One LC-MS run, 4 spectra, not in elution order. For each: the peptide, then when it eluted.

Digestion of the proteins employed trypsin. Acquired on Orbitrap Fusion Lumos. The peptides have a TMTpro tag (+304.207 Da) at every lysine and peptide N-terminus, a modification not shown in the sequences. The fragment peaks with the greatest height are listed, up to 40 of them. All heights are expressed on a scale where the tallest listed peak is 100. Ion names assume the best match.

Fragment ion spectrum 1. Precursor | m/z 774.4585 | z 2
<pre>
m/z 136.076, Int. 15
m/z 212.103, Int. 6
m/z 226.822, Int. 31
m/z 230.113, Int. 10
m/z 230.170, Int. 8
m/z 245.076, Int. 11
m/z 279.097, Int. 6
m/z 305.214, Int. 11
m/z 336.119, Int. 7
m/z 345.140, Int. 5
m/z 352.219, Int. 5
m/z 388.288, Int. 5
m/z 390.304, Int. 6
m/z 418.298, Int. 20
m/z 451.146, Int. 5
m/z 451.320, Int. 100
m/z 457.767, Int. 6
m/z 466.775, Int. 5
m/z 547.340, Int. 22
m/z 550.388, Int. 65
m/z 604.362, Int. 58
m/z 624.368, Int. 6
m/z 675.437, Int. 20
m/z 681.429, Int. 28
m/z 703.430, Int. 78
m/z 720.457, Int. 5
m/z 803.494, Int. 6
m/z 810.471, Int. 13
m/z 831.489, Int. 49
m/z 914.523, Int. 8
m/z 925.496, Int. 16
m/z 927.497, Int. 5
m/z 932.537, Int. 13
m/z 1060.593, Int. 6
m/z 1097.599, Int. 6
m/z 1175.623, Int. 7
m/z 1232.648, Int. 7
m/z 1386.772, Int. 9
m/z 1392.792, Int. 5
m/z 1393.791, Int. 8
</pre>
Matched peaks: 451.320 (y1), 550.388 (y2), 624.368 (b3), 927.497 (b6), 1097.599 (b8), 305.214 (whole tag)
First choice: TAFMATAVK 98%
RT: 66.6 min

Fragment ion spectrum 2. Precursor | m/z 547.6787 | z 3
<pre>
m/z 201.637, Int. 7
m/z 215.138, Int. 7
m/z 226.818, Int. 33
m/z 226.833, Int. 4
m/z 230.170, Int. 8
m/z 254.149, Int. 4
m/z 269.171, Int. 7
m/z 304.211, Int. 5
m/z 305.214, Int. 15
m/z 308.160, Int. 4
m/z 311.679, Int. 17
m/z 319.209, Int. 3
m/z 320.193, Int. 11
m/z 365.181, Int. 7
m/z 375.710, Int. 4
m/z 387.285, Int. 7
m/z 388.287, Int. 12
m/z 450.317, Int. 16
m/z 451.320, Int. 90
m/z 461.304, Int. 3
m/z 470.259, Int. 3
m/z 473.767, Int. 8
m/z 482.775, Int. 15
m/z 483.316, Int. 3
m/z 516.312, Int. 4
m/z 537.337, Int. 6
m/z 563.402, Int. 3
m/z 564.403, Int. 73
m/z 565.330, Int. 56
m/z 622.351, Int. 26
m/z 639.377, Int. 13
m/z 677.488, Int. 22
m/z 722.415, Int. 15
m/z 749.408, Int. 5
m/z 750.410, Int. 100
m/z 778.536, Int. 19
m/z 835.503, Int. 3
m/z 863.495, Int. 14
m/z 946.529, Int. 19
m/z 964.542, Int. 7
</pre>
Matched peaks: 451.320 (y1), 564.403 (y2), 677.488 (y3), 778.536 (y4), 565.330 (b2), 622.351 (b3), 750.410 (b4), 863.495 (b5), 964.542 (b6), 946.529 (b6-H2O), 537.337 (a2), 722.415 (a4), 835.503 (a5), 215.138 (internal IT), 305.214 (whole tag)
First choice: PYGQITLLK 99%
RT: 77.7 min

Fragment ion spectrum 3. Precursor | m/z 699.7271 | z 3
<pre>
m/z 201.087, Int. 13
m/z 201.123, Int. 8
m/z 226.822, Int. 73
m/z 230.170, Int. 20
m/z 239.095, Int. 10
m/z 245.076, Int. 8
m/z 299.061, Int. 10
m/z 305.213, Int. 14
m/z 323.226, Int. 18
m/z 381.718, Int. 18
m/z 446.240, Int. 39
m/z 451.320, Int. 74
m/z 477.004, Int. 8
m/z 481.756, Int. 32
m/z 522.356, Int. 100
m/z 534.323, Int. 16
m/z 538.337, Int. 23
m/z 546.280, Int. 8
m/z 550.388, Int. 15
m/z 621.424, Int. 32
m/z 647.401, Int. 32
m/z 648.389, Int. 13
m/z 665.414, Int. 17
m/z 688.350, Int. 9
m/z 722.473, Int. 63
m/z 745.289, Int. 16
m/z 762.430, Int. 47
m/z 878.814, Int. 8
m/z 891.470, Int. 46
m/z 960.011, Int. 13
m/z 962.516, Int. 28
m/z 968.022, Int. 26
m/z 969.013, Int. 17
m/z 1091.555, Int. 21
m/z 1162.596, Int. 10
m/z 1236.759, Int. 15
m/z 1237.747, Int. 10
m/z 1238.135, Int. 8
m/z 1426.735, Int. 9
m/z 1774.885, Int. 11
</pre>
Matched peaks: 451.320 (y1), 522.356 (y2), 621.424 (y3), 722.473 (y4), 534.323 (b2), 647.401 (b3), 762.430 (b4), 891.470 (b5), 962.516 (b6), 1091.555 (b7), 1162.596 (b8), 201.087 (internal EA), 201.123 (internal VT), 245.076 (internal N(+0.98)E), 305.213 (whole tag)
First choice: TQLN(+0.98)EAEANVTVAK 85% or TQ(+0.98)LNEAEANVTVAK 5%
RT: 60.4 min

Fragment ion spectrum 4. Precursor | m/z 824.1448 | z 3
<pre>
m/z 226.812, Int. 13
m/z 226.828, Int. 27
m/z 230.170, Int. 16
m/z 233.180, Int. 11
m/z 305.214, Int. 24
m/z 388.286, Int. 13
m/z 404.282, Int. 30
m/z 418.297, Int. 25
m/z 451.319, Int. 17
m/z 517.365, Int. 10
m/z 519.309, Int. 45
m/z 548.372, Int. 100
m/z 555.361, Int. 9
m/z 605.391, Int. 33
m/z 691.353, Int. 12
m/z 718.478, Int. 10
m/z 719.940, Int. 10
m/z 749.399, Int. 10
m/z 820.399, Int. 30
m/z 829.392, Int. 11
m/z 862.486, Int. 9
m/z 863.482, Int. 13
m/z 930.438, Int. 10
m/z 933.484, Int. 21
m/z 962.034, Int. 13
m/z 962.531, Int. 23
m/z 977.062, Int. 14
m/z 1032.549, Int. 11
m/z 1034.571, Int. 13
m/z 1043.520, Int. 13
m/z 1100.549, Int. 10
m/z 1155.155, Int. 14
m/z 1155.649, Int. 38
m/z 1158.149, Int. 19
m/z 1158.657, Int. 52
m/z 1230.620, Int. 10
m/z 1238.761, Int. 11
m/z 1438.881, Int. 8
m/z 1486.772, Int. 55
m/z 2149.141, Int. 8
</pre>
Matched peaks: 451.319 (y1), 548.372 (y2), 555.361 (y4 2+), 1238.761 (y5), 1438.881 (y7), 719.940 (y7 2+), 404.282 (b1), 519.309 (b2), 691.353 (b4), 820.399 (b5), 933.484 (b6), 1032.549 (b7), 962.034 (b12 2+), 305.214 (whole tag), 962.531 (b12 2+ iso1)
First choice: VN(+0.98)GDEIVSIEEKPK 99%
RT: 67.0 min